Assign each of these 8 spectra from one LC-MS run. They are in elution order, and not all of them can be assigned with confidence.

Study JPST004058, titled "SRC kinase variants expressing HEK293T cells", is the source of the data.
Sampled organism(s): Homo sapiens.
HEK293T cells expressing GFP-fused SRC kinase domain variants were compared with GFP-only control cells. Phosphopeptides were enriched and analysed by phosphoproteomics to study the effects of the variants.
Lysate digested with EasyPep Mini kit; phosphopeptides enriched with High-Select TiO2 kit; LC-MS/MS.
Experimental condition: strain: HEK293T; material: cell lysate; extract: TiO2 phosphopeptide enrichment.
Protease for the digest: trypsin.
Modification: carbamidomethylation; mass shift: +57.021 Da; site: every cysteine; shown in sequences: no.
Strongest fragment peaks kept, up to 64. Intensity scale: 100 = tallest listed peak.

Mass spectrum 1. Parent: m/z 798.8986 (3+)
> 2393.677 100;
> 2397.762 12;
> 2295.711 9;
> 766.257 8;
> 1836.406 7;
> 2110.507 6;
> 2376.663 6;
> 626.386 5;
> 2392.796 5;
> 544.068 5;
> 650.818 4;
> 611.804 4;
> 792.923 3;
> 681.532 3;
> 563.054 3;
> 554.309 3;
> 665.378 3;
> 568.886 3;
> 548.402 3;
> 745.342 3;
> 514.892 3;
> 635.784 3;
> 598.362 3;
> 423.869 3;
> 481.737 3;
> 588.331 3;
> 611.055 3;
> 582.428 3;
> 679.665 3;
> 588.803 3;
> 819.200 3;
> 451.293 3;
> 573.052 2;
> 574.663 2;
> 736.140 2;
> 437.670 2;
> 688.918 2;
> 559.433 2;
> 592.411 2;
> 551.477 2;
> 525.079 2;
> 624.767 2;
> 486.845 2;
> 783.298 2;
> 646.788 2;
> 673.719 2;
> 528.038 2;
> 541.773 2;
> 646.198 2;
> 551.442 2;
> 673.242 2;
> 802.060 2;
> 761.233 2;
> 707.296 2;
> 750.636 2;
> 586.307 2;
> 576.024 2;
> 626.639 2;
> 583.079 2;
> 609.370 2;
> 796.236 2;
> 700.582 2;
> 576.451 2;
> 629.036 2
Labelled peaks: no assignments
Rank 1: no reliable match

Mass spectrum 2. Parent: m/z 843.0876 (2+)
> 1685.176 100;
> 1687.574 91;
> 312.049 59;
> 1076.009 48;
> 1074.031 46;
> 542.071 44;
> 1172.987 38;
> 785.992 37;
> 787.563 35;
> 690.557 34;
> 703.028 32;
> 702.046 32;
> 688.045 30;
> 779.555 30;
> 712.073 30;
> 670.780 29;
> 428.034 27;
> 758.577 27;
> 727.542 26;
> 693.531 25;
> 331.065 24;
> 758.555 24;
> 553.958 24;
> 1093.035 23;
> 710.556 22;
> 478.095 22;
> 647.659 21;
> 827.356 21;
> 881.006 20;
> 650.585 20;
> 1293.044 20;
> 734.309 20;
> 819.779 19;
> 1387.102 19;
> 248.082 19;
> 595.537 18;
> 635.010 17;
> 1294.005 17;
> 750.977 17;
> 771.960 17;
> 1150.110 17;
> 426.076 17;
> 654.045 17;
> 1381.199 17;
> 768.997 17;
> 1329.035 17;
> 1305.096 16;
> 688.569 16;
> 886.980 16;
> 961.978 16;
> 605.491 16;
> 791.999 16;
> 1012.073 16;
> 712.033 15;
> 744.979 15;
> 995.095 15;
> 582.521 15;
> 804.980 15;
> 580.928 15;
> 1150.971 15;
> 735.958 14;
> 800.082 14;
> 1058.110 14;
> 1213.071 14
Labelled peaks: no assignments
Rank 1: no peptide assigned

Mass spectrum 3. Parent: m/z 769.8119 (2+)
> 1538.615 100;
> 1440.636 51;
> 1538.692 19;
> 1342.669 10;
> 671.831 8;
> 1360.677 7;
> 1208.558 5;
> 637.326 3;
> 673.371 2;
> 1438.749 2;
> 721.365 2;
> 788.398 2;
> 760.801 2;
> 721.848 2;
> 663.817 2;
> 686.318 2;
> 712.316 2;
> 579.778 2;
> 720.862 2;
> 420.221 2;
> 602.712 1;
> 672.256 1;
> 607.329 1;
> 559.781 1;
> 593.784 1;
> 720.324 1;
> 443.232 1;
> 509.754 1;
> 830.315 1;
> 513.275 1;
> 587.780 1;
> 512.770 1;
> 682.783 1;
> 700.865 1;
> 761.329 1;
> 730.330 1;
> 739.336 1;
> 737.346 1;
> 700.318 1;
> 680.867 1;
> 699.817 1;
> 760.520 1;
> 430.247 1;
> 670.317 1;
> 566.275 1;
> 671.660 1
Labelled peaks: [(673.371, "y6"), (1208.558, "y10"), (420.221, "y8-H3PO4++"), (760.801, "precursor-H2O++"), (1538.615, "precursor")]
Rank 1: YS[Phospho]DRPS[Phospho]SGPRTR, probability 20% / Y[Phospho]SDRPS[Phospho]SGPRTR, probability 20% / YS[Phospho]DRPSS[Phospho]GPRTR, probability 5%
The peaks do not settle the modification site.

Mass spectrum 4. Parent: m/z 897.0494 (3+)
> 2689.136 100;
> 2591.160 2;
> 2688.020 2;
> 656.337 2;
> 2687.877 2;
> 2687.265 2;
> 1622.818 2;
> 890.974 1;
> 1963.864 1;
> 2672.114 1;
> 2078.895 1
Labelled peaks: [(656.337, "y12++"), (1622.818, "y15"), (1963.864, "y18"), (2078.895, "y19"), (2689.136, "precursor")]
Rank 1: TRS[Phospho]WDSSS[Phospho]PVDRPEPEAASPTTR, probability 15% / T[Phospho]RSWDSSS[Phospho]PVDRPEPEAASPTTR, probability 10% / TRS[Phospho]WDS[Phospho]SSPVDRPEPEAASPTTR, probability 5% / TRS[Phospho]WDSS[Phospho]SPVDRPEPEAASPTTR, probability 5%
The peaks do not settle the modification site.

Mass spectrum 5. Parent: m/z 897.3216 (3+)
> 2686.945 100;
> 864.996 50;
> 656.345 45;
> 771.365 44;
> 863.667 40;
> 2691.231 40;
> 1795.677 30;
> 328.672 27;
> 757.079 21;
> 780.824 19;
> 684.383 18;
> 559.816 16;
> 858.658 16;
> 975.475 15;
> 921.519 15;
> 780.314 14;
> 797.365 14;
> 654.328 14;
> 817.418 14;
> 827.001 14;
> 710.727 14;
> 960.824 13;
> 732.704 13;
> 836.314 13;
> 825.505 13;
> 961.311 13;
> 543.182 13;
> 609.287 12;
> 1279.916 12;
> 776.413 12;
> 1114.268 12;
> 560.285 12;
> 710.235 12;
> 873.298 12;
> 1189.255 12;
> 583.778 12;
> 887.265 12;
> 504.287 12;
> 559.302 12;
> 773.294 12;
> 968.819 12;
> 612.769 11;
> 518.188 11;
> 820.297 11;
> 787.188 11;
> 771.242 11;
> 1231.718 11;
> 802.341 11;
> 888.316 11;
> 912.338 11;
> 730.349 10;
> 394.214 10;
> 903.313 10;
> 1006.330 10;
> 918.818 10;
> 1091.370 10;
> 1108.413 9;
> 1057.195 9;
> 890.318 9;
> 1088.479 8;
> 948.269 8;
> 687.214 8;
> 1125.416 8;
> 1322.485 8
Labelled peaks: [(656.345, "y6"), (328.672, "y6++"), (771.365, "y7"), (975.475, "y9"), (820.297, "y15++"), (1108.413, "b10"), (518.188, "b5-NH3"), (1091.370, "b10-NH3")]
Rank 1: NYAGEEEEEGS[Phospho]GSS[Phospho]EGFDPPATDR, probability 25% / NYAGEEEEEGSGS[Phospho]S[Phospho]EGFDPPATDR, probability 25% / NYAGEEEEEGS[Phospho]GS[Phospho]SEGFDPPATDR, probability 5%
The peaks do not settle the modification site.

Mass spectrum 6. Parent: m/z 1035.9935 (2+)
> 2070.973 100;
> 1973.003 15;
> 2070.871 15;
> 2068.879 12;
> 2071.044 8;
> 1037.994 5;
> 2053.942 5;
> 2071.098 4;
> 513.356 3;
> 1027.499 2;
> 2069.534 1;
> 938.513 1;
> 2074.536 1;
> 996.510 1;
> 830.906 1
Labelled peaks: [(513.356, "y4"), (2070.973, "precursor")]
Rank 1: TQLS[Phospho]QGRSS[Phospho]PQLDPLRK, probability 25% / TQLSQGRS[Phospho]S[Phospho]PQLDPLRK, probability 20% / T[Phospho]QLSQGRSS[Phospho]PQLDPLRK, probability 5% / TQLS[Phospho]QGRS[Phospho]SPQLDPLRK, probability 5%
The peaks do not settle the modification site.

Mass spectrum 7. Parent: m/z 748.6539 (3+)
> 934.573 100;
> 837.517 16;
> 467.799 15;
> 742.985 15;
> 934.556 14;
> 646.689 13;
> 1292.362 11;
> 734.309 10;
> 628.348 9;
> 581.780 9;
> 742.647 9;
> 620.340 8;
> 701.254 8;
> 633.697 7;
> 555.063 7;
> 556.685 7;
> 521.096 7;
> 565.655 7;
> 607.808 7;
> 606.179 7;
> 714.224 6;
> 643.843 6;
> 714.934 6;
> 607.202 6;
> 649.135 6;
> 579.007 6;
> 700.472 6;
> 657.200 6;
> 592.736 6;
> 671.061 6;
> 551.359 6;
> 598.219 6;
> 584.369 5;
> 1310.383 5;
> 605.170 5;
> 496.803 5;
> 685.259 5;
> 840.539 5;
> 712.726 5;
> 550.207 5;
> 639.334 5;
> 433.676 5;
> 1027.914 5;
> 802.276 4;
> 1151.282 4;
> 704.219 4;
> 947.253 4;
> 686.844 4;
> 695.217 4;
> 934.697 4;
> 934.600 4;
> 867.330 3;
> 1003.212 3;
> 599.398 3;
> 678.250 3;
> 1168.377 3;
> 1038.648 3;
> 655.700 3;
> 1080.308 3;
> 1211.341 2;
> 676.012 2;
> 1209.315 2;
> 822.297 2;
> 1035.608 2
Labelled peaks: [(837.517, "y8"), (934.573, "y9"), (467.799, "y9++"), (1035.608, "y10"), (1080.308, "b8"), (1209.315, "b9"), (605.170, "b9++"), (1310.383, "b10"), (655.700, "b10++"), (704.219, "b11++"), (947.253, "b7-H2O"), (1292.362, "b10-H2O"), (646.689, "b10-H2O++"), (695.217, "b11-H2O++"), (742.647, "precursor-H2O+++"), (742.985, "precursor-NH3+++")]
Rank 1: RES[Phospho]ES[Phospho]ESDETPPAAPQLIK, probability 30% / RESES[Phospho]ES[Phospho]DETPPAAPQLIK, probability 15% / RES[Phospho]ESES[Phospho]DETPPAAPQLIK, probability 15%
The peaks do not settle the modification site.

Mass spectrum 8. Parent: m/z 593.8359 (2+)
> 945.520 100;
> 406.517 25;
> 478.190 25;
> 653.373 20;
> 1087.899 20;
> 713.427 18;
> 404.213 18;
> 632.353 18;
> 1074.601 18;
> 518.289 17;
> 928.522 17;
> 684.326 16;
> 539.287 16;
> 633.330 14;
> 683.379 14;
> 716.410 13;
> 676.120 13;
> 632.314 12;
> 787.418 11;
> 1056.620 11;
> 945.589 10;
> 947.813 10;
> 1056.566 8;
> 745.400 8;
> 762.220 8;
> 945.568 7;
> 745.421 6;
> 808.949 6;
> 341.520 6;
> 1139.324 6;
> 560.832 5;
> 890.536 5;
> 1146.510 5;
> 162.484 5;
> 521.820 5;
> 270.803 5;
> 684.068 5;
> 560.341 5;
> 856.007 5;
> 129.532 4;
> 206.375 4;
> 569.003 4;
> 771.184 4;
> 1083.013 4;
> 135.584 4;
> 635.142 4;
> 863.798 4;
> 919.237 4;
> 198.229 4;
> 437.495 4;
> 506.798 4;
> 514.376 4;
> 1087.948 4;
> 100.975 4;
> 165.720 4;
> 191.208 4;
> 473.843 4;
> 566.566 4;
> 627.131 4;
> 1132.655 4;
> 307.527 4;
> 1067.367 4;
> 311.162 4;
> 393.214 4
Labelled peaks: [(404.213, "y3"), (632.314, "y5"), (745.400, "y6"), (945.520, "y8"), (1056.566, "y9-NH3")]
Rank 1: IQSLLDIQEK, probability 35%